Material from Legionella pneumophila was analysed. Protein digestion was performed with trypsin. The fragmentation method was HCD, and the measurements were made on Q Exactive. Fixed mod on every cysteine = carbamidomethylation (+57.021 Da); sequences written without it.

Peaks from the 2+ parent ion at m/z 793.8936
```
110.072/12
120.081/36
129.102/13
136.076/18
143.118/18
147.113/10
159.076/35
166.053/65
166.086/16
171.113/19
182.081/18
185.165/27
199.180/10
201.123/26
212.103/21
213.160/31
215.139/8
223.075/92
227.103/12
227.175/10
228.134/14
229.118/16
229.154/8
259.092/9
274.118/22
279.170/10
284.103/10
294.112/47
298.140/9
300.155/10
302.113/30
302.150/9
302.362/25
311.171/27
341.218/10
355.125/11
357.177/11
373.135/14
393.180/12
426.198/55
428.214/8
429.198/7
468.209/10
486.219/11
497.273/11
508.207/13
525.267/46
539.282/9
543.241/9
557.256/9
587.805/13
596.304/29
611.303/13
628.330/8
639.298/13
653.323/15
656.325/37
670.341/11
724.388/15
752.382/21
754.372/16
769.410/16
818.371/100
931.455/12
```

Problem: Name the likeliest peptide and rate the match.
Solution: AVEENLLPNVDVAGM(+15.99)
ID confidence: almost certain, 99%
Next best: none

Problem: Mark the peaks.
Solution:
a2 143.118
y2-CH4SO 159.076
y1 166.053
b2 171.113
y2 223.075
internal-VAG 228.134
y3 294.112
b3 300.155
internal-PNV 311.171
internal-NLL 341.218
internal-EEN-H2O 355.125
internal-ENL 357.177
internal-EEN 373.135
y4 393.180
internal-PNVD 426.198
internal-NVDV 428.214
b4 429.198
internal-EENL 486.219
y5 508.207
internal-PNVDV 525.267
b5 543.241
internal-PNVDVA 596.304
a6 628.330
b6-NH3 639.298
b6 656.325
b7-NH3 752.382
y8-CH4SO 754.372
b7 769.410
y8 818.371
y9 931.455

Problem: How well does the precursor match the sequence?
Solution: Error in ppm: +4.3 (calculated m/z 793.8902).

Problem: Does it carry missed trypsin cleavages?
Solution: Count: 0.

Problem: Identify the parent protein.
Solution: ABC transporter substrate-binding protein (JBJ86_11130, A0AAN5PKB6), residues 57 to 71; it is shared, with other genes numbering 3.